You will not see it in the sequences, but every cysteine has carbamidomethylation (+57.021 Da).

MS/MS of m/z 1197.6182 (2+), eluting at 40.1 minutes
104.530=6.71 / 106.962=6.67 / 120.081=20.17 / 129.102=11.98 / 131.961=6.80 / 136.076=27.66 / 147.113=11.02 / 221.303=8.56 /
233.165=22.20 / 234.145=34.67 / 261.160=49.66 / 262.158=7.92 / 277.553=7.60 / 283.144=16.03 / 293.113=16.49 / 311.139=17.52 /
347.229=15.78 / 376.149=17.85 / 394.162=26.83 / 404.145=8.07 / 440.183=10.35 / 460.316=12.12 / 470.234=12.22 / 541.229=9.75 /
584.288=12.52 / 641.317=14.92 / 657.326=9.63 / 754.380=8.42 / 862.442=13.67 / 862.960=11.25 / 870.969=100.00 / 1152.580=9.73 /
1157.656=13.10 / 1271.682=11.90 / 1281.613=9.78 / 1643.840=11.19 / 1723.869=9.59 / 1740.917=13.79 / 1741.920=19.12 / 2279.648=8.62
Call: IFYETPPFQNGINLGNELLSK
Assignment confidence: 90%
Theoretical neutral mass: 2393.2267 Da | Share of listed intensity explained: 70% | Backbone bonds with an ion: 7 of 20 | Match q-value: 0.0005 | Protein: Vesicular-fusion protein SEC18 (H312_01155, A0A059F2H8) | Protein positions: 472-492 | Measured neutral mass: 2393.222 Da
Fragment ions:
* 120.08 = imm(F)
* 129.10 = y1-H2O
* 136.08 = imm(Y)
* 147.11 = y1
* 233.17 = a2
* 234.15 = y2
* 261.16 = b2
* 283.14 = internal FY-CO
* 293.11 = internal YE
* 311.14 = internal FY
* 347.23 = y3
* 376.15 = internal YET-H2O
* 394.16 = internal YET
* 440.18 = internal FYE
* 460.32 = y4
* 541.23 = internal FYET
* 870.97 = y16(2+)
* 1157.66 = y11
* 1740.92 = y16
* 1741.92 = y16 13C

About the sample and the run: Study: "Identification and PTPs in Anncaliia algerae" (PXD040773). The analysed material came from Anncaliia algerae. Recorded for this sample: material: purified polar tubes from germinated spores; extract: sequential extract: 2.5% SDS, then 2.5% SDS with 100 mM DTT. Proteolytic enzyme: trypsin. The instrument in this experiment was Q Exactive HF; ions were fragmented by HCD.